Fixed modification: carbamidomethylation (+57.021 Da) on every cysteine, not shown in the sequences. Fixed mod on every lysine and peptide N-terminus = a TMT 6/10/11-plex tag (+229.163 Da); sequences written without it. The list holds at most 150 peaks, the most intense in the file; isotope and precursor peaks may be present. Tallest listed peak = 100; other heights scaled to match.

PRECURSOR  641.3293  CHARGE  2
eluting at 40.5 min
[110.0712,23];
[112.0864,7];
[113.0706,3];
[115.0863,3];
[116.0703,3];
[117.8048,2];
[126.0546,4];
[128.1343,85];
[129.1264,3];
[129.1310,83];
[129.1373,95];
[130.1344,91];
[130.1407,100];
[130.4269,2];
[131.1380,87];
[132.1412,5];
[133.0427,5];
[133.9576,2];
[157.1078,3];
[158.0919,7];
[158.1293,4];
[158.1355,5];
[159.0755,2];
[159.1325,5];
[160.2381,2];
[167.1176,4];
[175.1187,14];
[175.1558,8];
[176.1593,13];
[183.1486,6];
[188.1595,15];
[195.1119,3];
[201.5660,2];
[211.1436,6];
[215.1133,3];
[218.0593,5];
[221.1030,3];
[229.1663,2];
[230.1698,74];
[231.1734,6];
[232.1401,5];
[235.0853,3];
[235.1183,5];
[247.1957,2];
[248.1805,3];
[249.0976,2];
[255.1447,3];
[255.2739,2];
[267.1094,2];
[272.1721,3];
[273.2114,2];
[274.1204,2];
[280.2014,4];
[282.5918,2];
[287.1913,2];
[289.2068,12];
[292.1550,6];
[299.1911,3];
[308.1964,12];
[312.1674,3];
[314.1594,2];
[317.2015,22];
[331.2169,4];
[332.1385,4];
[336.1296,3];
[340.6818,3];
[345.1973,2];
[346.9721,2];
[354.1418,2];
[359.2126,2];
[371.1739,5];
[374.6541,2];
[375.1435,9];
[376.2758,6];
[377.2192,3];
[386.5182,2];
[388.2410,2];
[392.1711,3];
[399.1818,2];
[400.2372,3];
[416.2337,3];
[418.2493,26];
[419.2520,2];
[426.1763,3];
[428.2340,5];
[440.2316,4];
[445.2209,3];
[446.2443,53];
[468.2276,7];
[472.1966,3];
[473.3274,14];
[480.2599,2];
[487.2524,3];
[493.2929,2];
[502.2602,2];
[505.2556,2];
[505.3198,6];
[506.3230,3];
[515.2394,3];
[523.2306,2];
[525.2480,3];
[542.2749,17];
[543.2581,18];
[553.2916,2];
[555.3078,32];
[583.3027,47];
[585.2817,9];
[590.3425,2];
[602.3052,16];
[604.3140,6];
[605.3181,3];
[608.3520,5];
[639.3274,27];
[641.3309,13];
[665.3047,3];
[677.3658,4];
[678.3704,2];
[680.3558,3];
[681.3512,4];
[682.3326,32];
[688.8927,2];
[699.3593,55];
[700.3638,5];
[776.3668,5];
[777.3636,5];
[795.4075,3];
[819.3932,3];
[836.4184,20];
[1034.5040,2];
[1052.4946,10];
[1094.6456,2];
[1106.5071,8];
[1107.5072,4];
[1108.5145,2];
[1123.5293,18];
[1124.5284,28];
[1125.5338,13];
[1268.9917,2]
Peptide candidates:
* SEHPPLCGR | near certain
Modifications: only the fixed ones
Elemental formula: C51[13C]4H89N16[15N]O16S
Monoisotopic mass: 1280.6498 Da
Precursor mass error: -4.5 ppm
Intensity explained: 73%
Bond coverage: 8 of 8
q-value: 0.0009
Protein: Splicing factor 3B subunit 3 (SF3B3, Q15393)
Location: 1150-1158
Protein's organism: Homo sapiens
Neutral mass: 1280.644 Da
Order not fixed by the main ion series: none
Marked peaks: 110.07 H immonium, 112.09 R-NH3 immonium, 128.13 reporter ion, 129.13 reporter ion, 129.13 reporter ion, 129.14 reporter ion, 130.13 reporter ion, 130.14 reporter ion, 131.14 reporter ion, 132.14 reporter ion isotope, 133.04 C(cam) immonium, 157.11 y1-H2O, 158.09 y1-NH3, 167.12 int. PP-CO, 175.12 y1, 183.15 int. PL-CO, 195.11 int. PP, 211.14 int. PL, 215.11 y2-NH3, 218.06 int. CG, 230.17 tag ion, 231.17 tag ion isotope, 232.14 y2, 235.12 int. HP, 249.10 int. EH-H2O, 267.11 int. EH, 274.12 int. LC, 289.21 a1, 308.20 int. PPL, 317.20 b1, 340.68 b4 2+, 371.17 int. PLC, 375.14 y3-NH3, 392.17 y3, 418.25 a2, 419.25 a2 isotope, 428.23 b2-H2O, 446.24 b2, 468.23 int. PPLC, 505.26 y4, 525.25 int. PPLCG, 555.31 a3, 583.30 b3, 585.28 y5-NH3, 602.31 y5, 641.33 precursor 2+, 680.36 b4, 682.33 y6-NH3, 699.36 y6, 700.36 y6 isotope, 819.39 y7-NH3, 836.42 y7

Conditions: Source species: Homo sapiens. Conditions of this sample: strain: KKU-213; material: biliary tract cancer cells; extract: whole proteome. The proteins underwent trypsin digestion. Instrument | Q Exactive.